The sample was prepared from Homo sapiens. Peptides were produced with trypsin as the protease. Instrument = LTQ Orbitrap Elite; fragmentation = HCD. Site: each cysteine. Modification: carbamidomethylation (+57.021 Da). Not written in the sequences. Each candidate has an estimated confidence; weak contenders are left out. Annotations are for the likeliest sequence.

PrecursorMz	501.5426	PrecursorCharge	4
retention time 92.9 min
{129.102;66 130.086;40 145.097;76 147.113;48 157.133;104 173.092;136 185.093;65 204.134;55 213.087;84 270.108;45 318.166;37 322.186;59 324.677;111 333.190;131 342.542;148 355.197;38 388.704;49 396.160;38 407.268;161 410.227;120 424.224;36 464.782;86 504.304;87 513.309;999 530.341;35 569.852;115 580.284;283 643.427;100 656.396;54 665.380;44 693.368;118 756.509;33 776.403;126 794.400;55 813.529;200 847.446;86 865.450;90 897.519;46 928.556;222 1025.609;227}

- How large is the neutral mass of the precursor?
  A neutral mass of 2002.141 Da follows from (m/z − 1.00728) × 4.

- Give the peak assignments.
  147.113 -> y1 +K | 204.134 -> y2 +G | 530.341 -> y5 +RGL | 643.427 -> y6 +L | 756.509 -> y7 +L | 813.529 -> y8 +G | 407.268 -> y8^2 | 928.556 -> y9 +D | 464.782 -> y9^2 | 1025.609 -> y10 +P | 513.309 -> y10^2 | 342.542 -> y10^3 | 569.852 -> y11^2 +L | 322.186 -> b3 +ALH | 580.284 -> b6 +SNG | 693.368 -> b7 +L | 865.450 -> b9 +TA | 129.102 -> y1-H2O | 130.086 -> y1-NH3 | 504.304 -> y10-H2O^2 | 776.403 -> b8-H2O | 388.704 -> b8-H2O^2 | 847.446 -> b9-H2O | 424.224 -> b9-H2O^2 | 157.133 -> a2 | 145.097 -> int(TA-CO) | 173.092 -> int(TA) | 185.093 -> int(PD-CO) | 213.087 -> int(PD) | 270.108 -> int(PDG) | 396.160 -> int(HSNG)

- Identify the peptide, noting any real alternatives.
  ALHSNGLTALPDGLLRGLGK
Probability: 99%
Close rivals: none close